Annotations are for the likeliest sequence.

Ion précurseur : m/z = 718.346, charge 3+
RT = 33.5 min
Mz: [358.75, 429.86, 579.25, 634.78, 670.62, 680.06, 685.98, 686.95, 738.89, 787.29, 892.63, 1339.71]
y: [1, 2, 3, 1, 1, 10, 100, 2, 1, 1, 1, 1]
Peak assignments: y5 = 579.25, b12-H3PO4++ = 634.78, precursor-H3PO4+++ = 685.98, b14-H3PO4++ = 738.89, y7 = 787.29, b13-H3PO4 = 1339.71
ID: RISQTSQVS[Phospho]IDAAHGYSPR
Estimated confidence: 0.30
Other contenders: RISQTS[Phospho]QVSIDAAHGYSPR 0.25; RIS[Phospho]QTSQVSIDAAHGYSPR 0.25
From protein: Ryanodine receptor 2 (Ryr2, E9Q401) | Protein positions: 2805-2823

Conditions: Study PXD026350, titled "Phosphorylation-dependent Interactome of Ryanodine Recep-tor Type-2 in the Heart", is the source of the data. Sample species: Mus musculus. The study maps proteins that bind the cardiac ryanodine receptor RyR2 in mouse ventricles and asks how phosphorylation at serine 2814 changes these interactions. Wild-type ventricular lysates were pulled down with anti-RyR2 antibody, IgG isotype control or beads only. Parallel anti-RyR2 pull-downs were done from wild-type, S2814A (non-phosphorylatable) and S2814D (phosphomimetic) knock-in mice. Sample details: material: heart ventricle lysate. The proteins were cleaved with trypsin. Instrument: LTQ Orbitrap Discovery, CID. Fragment tolerance: 0.5 m/z.